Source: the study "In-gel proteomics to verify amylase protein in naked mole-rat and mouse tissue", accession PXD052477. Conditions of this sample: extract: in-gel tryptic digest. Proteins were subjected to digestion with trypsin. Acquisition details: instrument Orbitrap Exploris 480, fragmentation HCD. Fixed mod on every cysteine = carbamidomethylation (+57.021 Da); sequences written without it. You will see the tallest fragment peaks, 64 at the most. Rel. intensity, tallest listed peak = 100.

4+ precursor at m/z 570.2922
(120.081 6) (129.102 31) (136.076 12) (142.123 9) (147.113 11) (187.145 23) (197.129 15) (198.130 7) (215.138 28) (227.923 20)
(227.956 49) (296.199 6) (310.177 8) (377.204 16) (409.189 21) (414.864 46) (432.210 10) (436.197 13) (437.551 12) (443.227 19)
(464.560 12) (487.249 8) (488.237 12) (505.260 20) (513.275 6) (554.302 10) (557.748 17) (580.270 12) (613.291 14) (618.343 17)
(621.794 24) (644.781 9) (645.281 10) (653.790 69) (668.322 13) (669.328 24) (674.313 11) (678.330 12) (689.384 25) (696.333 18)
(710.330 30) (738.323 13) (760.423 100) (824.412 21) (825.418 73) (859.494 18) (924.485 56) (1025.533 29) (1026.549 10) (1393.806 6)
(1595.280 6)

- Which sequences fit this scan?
  KSTDHPKYSDM[Oxidation]IVAAIQTEK
How sure: 99%
Lower-ranked matches: -

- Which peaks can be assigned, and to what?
  147.113,y_1+ +K
377.204,y_3+ +TE
505.260,y_4+ +Q
618.343,y_5+ +I
689.384,y_6+ +A
760.423,y_7+ +A
859.494,y_8+ +V
432.210,b_4+
580.270,b_10++
653.790,b_11++ +M[Oxidation]
436.197,b_11+++
710.330,b_12++ +I
129.102,y_1-H2O+
487.249,y_4-H2O+
488.237,y_4-NH3+
644.781,b_11-H2O++
645.281,b_11-NH3++
136.076,immonium Y